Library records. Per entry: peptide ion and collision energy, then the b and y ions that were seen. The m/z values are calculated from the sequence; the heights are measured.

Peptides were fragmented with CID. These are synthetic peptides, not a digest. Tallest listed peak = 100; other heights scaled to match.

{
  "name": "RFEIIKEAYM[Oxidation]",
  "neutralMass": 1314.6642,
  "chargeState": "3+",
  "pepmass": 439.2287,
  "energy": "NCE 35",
  "peak_mz": [166.053, 273.655, 304.177, 329.117, 330.197, 385.691, 394.245, 400.154, 433.219, 458.766, 494.285, 529.196, 546.303, 575.816, 657.291, 659.388, 770.375, 787.482],
  "i": [42, 1, 3, 26, 9, 7, 2, 2, 18, 4, 24, 4, 40, 100, 23, 70, 6, 1],
  "annotation": ["y1", "b4 2+", "b2", "y2", "b5 2+", "y6 2+", "b6 2+", "y3", "b3", "b7 2+", "b8 2+", "y4", "b4", "b9 2+", "y5", "b5", "y6", "b6"]
}

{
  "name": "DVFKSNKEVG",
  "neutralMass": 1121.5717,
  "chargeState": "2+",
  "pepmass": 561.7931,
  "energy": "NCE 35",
  "peak_mz": [175.108, 215.103, 289.153, 304.150, 317.164, 362.171, 381.211, 410.222, 432.245, 454.745, 474.743, 490.266, 504.280, 524.277, 546.288, 577.298, 633.320, 691.341, 761.415, 819.436, 908.484, 948.479],
  "i": [18, 29, 3, 5, 12, 12, 5, 5, 10, 100, 41, 8, 51, 92, 17, 6, 41, 9, 28, 27, 27, 22],
  "annotation": ["y2", "b2", "b5 2+", "y3", "y6 2+", "b3", "y7 2+", "b7 2+", "y4", "y8 2+", "b8 2+", "b4", "y9 2+", "b9 2+", "y5", "b5", "y6", "b6", "y7", "b7", "y8", "b8"]
}

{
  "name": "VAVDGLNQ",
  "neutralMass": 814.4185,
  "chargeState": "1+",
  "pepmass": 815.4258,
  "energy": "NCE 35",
  "peak_mz": [261.119, 270.181, 374.203, 385.208, 431.225, 442.230, 546.252, 555.314, 645.320, 669.357, 716.357],
  "i": [9, 9, 22, 20, 30, 8, 57, 92, 86, 100, 11],
  "annotation": ["y2", "b3", "y3", "b4", "y4", "b5", "y5", "b6", "y6", "b7", "y7"]
}

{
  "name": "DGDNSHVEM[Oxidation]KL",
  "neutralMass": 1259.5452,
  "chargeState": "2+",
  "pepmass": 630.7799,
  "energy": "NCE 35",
  "peak_mz": [260.197, 288.083, 386.705, 402.126, 407.232, 427.667, 430.221, 487.242, 489.158, 501.185, 536.275, 544.756, 565.233, 573.266, 635.343, 725.285, 772.402, 854.328, 859.434, 973.477, 1001.363, 1129.458],
  "i": [9, 3, 5, 4, 25, 2, 4, 28, 5, 7, 26, 15, 51, 100, 3, 40, 19, 51, 10, 3, 49, 2],
  "annotation": ["y2", "b3", "y6 2+", "b4", "y3", "b8 2+", "y7 2+", "y8 2+", "b5", "b9 2+", "y4", "y9 2+", "b10 2+", "y10 2+", "y5", "b7", "y6", "b8", "y7", "y8", "b9", "b10"]
}

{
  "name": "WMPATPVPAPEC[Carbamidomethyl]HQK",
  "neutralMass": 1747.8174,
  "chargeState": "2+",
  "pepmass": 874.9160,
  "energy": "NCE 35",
  "peak_mz": [483.727, 572.261, 581.787, 587.265, 632.311, 716.356, 781.876, 783.386, 798.356, 801.863, 951.476, 966.446, 1065.515, 1162.567, 1177.571, 1263.615, 1334.652, 1431.705, 1474.661],
  "i": [3, 2, 5, 4, 4, 100, 4, 7, 8, 1, 2, 32, 2, 46, 1, 6, 1, 8, 1],
  "annotation": ["y8 2+", "y4", "y10 2+", "b5", "y11 2+", "y13 2+", "y14 2+", "b7", "y6", "b14 2+", "b9", "y8", "y9", "y10", "b11", "y11", "y12", "y13", "b13"]
}